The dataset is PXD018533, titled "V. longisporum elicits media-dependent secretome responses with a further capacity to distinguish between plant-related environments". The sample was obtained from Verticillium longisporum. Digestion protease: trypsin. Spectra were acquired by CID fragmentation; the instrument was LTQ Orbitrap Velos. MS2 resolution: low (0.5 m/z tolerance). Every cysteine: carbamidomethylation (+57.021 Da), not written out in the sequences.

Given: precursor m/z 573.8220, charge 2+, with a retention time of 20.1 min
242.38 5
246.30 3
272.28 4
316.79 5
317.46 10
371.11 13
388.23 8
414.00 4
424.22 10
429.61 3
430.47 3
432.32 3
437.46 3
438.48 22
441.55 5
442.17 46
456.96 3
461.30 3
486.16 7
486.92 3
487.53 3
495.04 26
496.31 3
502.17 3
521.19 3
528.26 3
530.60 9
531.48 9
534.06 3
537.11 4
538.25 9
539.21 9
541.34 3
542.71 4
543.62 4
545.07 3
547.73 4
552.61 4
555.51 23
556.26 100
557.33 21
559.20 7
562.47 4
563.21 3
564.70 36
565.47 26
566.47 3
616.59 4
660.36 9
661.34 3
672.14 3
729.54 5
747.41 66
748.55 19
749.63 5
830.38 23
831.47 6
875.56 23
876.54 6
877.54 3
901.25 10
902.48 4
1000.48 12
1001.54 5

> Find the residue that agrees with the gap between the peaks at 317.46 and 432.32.
The step is 114.86; aspartate (D) has residue mass 115.03 and matches it.

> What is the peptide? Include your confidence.
  SAIKSEVDAVK [99%]

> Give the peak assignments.
y2 (246.30), b3 (272.28), y3 (317.46), y4 (432.32), y8^2 (438.48), y9^2 (495.04), y10^2 (530.60), y5 (531.48), prec-H2O^2 (564.70), y6 (660.36), y6 13C (661.34), y7 (747.41), y7 13C (748.55), b8 (830.38), b8 13C (831.47), y8 (875.56), y8 13C (876.54), b9 (901.25), b10 (1000.48), b10 13C (1001.54)